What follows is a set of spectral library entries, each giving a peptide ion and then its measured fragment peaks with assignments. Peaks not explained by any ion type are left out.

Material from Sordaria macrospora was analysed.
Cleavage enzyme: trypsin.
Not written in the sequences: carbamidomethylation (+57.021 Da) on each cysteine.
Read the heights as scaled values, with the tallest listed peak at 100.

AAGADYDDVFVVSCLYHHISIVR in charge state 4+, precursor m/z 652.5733
200.103:17 (b3),
474.300:22 (y4),
587.381:14 (y5),
649.341:9 (y10++),
724.451:39 (y6),
861.510:38 (y7),
878.348:11 (b9),
1024.558:22 (y8),
1137.631:12 (y9),
1384.698:85 (y11),
1483.779:100 (y12),
1582.848:54 (y13),
1729.919:62 (y14)
Est. probability: 99%

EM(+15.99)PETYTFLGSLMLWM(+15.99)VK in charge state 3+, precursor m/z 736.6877
199.108:5 (internal-PE-CO),
201.124:6 (internal-SL),
213.086:4 (b2-CH4SO),
227.103:20 (internal-PE),
240.134:23 (internal-LGS-H2O),
246.180:10 (y2),
258.145:5 (internal-LGS),
259.075:22 (b2-H2O),
277.085:26 (b2),
310.140:11 (b3-CH4SO),
328.150:20 (internal-PET),
329.217:14 (y3-CH4SO),
334.119:8 (internal-WM(+15.99)),
393.216:49 (y3),
447.205:9 (internal-LWM(+15.99)),
491.215:7 (internal-PETY),
515.297:45 (y4-CH4SO),
579.299:71 (y4),
586.217:10 (b5-H2O),
604.235:8 (b5),
628.384:10 (y5-CH4SO),
692.377:62 (y5),
759.417:48 (y6-CH4SO),
823.420:100 (y6),
844.431:14 (y14-H2O++),
850.328:37 (b7-H2O),
868.340:24 (b7),
936.496:7 (y7),
997.390:14 (b8-H2O),
1015.395:23 (b8),
1023.539:12 (y8),
1080.564:70 (y9)
Est. probability: 99%

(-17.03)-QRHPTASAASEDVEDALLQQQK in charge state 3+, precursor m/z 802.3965
217.082:3 (internal-SE),
245.076:3 (internal-ED),
257.125:3 (internal-QQ),
258.146:5 (y2-NH3),
268.141:5 (b2),
275.172:4 (y2),
316.115:2 (internal-EDA),
332.109:8 (internal-SED),
344.145:3 (internal-EDV),
385.222:7 (y3-H2O),
386.204:10 (y3-NH3),
403.231:9 (y3),
405.199:11 (b3),
495.742:3 (b10++),
513.277:6 (y4-H2O),
514.263:15 (y4-NH3),
531.289:19 (y4),
585.290:4 (b5-H2O),
603.298:3 (b5),
627.347:5 (y5-NH3),
644.373:34 (y5),
674.335:12 (b6),
743.355:13 (b7-H2O),
757.456:22 (y6),
761.367:16 (b7),
804.412:4 (a8),
814.396:12 (b8-H2O),
828.495:19 (y7),
832.408:29 (b8),
875.450:6 (a9),
903.444:38 (b9),
943.521:30 (y8),
972.457:17 (b10-H2O),
990.479:4 (b10),
1054.552:8 (y9-H2O),
1072.562:37 (y9),
1101.504:5 (b11-H2O),
1119.520:16 (b11),
1171.628:10 (y10),
1216.531:11 (b12-H2O),
1234.541:100 (b12),
1286.662:13 (y11),
1305.621:6 (a13),
1333.609:13 (b13),
1415.689:2 (y12),
1462.645:9 (b14),
1559.671:6 (b15-H2O),
1577.684:40 (b15),
1648.727:25 (b16)
Est. probability: 99%